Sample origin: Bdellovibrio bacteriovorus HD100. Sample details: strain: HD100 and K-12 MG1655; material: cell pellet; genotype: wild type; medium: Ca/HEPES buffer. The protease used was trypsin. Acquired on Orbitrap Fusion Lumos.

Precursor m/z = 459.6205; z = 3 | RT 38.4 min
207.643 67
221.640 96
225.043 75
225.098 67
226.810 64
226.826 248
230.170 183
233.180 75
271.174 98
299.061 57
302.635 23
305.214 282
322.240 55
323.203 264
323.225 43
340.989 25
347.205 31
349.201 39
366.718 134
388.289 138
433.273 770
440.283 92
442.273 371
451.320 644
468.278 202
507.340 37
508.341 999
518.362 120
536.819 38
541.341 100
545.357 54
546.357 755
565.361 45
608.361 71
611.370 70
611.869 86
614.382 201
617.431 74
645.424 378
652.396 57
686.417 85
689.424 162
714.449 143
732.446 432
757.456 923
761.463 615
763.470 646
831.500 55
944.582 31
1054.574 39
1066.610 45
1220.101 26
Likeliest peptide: (tmtpro)-QLVSHGK(tmtpro) [0.99]
Precursor mass error: -2.6 ppm
Explained intensity: 45%
Bond coverage: 6 of 6
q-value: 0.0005
Protein match: Small ribosomal subunit protein uS4B (rpsD2, Q6MIP0)
Protein's organism: Bdellovibrio bacteriovorus
Order taken from the database: none
Annotated peaks: 225.098 SH internal; 305.214 whole tag; 323.203 y3^2; 366.718 y4^2; 433.273 b1; 451.320 y1; 508.341 y2; 518.362 a2; 546.357 b2; 617.431 a3; 645.424 b3; 714.449 b4-H2O; 831.500 y5; 944.582 y6